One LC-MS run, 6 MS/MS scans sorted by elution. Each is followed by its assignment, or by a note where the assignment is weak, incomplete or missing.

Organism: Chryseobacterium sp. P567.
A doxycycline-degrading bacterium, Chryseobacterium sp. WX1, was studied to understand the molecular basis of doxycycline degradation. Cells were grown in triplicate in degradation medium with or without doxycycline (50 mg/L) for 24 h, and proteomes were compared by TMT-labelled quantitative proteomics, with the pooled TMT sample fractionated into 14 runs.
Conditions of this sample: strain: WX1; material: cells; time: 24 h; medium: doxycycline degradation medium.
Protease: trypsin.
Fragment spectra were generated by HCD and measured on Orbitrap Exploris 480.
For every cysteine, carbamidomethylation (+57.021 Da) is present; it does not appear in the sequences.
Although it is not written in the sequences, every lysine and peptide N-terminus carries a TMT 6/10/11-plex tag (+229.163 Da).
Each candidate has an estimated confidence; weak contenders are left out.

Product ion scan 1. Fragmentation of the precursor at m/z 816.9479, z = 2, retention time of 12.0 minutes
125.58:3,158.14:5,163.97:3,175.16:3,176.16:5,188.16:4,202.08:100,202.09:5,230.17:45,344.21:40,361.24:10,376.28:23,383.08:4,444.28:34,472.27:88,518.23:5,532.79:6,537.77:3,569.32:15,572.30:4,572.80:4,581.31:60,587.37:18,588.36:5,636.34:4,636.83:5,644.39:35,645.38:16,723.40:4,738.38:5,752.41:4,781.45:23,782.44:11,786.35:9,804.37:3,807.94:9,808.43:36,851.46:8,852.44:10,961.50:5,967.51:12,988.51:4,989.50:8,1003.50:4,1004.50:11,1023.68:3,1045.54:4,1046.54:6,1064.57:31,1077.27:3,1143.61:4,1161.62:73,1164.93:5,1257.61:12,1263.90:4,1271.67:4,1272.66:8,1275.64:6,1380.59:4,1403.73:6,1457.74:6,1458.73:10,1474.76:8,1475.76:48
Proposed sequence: NQPPGQ(deam)HGPNK
Confidence: 75%
Also possible: NQPPGQHGPN(deam)K - 25%
The peaks do not settle the modification site.
Fragment ions under the best match:
| m/z | ion |
|---|---|
| 230.17 | tag ion |
| 344.21 | b1 |
| 376.28 | y1 |
| 444.28 | a2 |
| 472.27 | b2 |
| 518.23 | int(PPGQ(deam)H) |
| 532.79 | y8++ |
| 569.32 | b3 |
| 572.80 | y9-NH3++ |
| 581.31 | y9++ |
| 587.37 | y3 |
| 636.83 | y10-NH3++ |
| 644.39 | y4 |
| 723.40 | b5 |
| 781.45 | y5 |
| 807.94 | parent-H2O++ |
| 808.43 | parent-NH3++ |
| 852.44 | b6 |
| 967.51 | y7 |
| 989.50 | b7 |
| 1064.57 | y8 |
| 1161.62 | y9 |
| 1257.61 | b10 |
| 1272.66 | y10-NH3 |

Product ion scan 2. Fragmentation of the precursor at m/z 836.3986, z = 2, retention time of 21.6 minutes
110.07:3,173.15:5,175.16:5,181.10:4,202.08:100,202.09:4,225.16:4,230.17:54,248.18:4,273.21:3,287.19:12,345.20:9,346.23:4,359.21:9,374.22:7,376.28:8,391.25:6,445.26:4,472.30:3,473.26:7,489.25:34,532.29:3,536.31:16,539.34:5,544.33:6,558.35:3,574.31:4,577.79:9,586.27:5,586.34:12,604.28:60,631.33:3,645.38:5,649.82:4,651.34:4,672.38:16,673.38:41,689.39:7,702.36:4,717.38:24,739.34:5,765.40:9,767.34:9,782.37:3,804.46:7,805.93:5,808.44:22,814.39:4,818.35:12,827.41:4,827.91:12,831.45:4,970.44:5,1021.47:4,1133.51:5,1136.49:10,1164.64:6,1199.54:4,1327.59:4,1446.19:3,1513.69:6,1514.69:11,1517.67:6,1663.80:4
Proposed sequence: N(deam)QTGAGMMDCK
Confidence: 90%
Calculated monoisotopic mass: 1670.7832 Da
Matched intensity: 21%
Order not shown by the fragments: G6-M7
Fragment ions:
| m/z | ion |
|---|---|
| 230.17 | tag ion |
| 345.20 | b1 |
| 376.28 | y1 |
| 445.26 | a2 |
| 473.26 | b2 |
| 536.31 | y2 |
| 574.31 | b3 |
| 631.33 | b4 |
| 651.34 | y3 |
| 702.36 | b5 |
| 782.37 | y4 |
| 970.44 | y6 |
| 1021.47 | b8 |
| 1136.49 | b9 |
| 1199.54 | y9 |
| 1327.59 | y10 |

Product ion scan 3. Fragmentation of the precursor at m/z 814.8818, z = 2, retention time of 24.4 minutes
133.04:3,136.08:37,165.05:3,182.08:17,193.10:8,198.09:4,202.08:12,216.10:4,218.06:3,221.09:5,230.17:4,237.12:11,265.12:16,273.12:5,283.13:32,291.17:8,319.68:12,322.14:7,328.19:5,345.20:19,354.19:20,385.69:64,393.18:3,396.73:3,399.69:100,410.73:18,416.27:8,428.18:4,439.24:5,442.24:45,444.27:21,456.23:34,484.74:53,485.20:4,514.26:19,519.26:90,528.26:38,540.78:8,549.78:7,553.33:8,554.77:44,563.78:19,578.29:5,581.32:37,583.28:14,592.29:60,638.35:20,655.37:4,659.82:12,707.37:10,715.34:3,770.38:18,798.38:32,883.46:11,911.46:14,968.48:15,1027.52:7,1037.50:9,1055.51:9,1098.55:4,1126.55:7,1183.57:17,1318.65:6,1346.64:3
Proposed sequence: DVHGCIGSAGYTY
Confidence: 99%
Calculated monoisotopic mass: 1627.7503 Da
Matched intensity: 68%
From protein: Uncharacterized protein (EU348_03080, A0A411DII8)
Protein positions: 30-42
Order not shown by the fragments: none
Fragment ions:
| m/z | ion |
|---|---|
| 133.04 | immonium C(cam) |
| 136.08 | immonium Y |
| 182.08 | y1 |
| 193.10 | int(GY-CO) |
| 198.09 | int(GSA-H2O) |
| 216.10 | int(GSA) |
| 218.06 | int(GC) |
| 221.09 | int(GY) |
| 230.17 | tag ion |
| 265.12 | y2-H2O |
| 273.12 | int(GSAG) |
| 283.13 | y2 |
| 322.14 | int(GYT) |
| 345.20 | b1 |
| 393.18 | int(AGYT) |
| 416.27 | a2 |
| 428.18 | y3-H2O |
| 444.27 | b2 |
| 456.23 | b6++ |
| 484.74 | b7++ |
| 485.20 | y4-H2O |
| 519.26 | b8-H2O++ |
| 528.26 | b8++ |
| 553.33 | a3 |
| 554.77 | b9-H2O++ |
| 563.78 | b9++ |
| 581.32 | b3 |
| 583.28 | b10-H2O++ |
| 592.29 | b10++ |
| 638.35 | b4 |
| 715.34 | b12-H2O++ |
| 770.38 | a5 |
| 798.38 | b5 |
| 883.46 | a6 |
| 911.46 | b6 |
| 968.48 | b7 |
| 1027.52 | a8 |
| 1037.50 | b8-H2O |
| 1055.51 | b8 |
| 1098.55 | a9 |
| 1126.55 | b9 |
| 1183.57 | b10 |
| 1318.65 | a11 |
| 1346.64 | b11 |

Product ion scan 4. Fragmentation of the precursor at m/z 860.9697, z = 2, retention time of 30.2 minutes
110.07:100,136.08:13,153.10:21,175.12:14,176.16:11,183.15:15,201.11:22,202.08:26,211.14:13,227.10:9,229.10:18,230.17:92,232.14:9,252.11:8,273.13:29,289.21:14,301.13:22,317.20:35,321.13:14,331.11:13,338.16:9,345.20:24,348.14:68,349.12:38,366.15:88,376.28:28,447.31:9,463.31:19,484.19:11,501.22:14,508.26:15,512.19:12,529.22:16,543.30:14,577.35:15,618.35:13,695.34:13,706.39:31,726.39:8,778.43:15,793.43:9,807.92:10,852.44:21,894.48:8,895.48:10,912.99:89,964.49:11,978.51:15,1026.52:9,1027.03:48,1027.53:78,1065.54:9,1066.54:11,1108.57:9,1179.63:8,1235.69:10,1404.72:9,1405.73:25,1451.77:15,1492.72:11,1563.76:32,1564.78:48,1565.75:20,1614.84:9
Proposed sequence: SPELTGEWESK
Confidence: 75%
Fragment ions:
| m/z | ion |
|---|---|
| 230.17 | tag ion |
| 289.21 | a1 |
| 317.20 | b1 |
| 376.28 | y1 |
| 463.31 | y2 |
| 543.30 | b3 |
| 778.43 | y4 |
| 852.44 | parent-NH3++ |
| 964.49 | y6 |
| 1065.54 | y7 |
| 1066.54 | y7 M+1 |
| 1404.72 | y10 |

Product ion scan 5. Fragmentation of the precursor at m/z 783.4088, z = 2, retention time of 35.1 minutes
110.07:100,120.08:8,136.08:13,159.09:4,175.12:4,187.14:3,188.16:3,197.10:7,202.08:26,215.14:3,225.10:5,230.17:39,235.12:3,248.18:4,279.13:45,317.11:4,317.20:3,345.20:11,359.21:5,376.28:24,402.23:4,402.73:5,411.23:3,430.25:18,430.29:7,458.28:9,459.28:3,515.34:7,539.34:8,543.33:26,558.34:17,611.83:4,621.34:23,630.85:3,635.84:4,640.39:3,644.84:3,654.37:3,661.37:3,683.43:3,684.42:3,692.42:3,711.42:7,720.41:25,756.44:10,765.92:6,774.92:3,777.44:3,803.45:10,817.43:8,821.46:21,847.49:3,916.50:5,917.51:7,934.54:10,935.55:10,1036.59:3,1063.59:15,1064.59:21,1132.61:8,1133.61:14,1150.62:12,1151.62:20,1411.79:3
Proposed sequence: DLYVTLESHPY
Confidence: 99%
Calculated monoisotopic mass: 1564.7976 Da
Matched intensity: 55%
Order not shown by the fragments: P10-Y11
Fragment ions:
| m/z | ion |
|---|---|
| 110.07 | immonium H |
| 136.08 | immonium Y |
| 187.14 | int(TL-CO) |
| 197.10 | int(SH-CO) |
| 215.14 | int(TL) |
| 225.10 | int(SH) |
| 230.17 | tag ion |
| 235.12 | int(HP) |
| 279.13 | y2 |
| 317.20 | a1 |
| 345.20 | b1 |
| 430.29 | a2 |
| 458.28 | b2 |
| 621.34 | b3 |
| 692.42 | a4 |
| 720.41 | b4 |
| 803.45 | b5-H2O |
| 821.46 | b5 |
| 934.54 | b6 |
| 935.55 | b6 M+1 |
| 1063.59 | b7 |
| 1132.61 | b8-H2O |
| 1150.62 | b8 |

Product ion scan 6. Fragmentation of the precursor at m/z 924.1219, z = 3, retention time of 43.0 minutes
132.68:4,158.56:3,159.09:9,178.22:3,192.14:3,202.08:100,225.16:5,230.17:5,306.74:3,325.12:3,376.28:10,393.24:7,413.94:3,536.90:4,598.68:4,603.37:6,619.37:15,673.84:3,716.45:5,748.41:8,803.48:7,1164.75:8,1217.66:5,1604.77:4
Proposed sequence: YPIISIEDGMQEDDWEGWK as its M+1 isotope
Confidence: 60%
Also possible: YPIISIEDGMQEN(deam)DWEGWK as its M+1 isotope - 25%; YPIISIEDGMQ(deam)ENDWEGWK as its M+1 isotope - 5%
Fragment ions under the best match:
| m/z | ion |
|---|---|
| 159.09 | immonium W |
| 230.17 | tag ion |
| 376.28 | y1 |
| 393.24 | b1 |
| 603.37 | b3 |
| 619.37 | y3 |
| 716.45 | b4 |
| 748.41 | y4 |
| 803.48 | b5 |
| 1217.66 | b9 |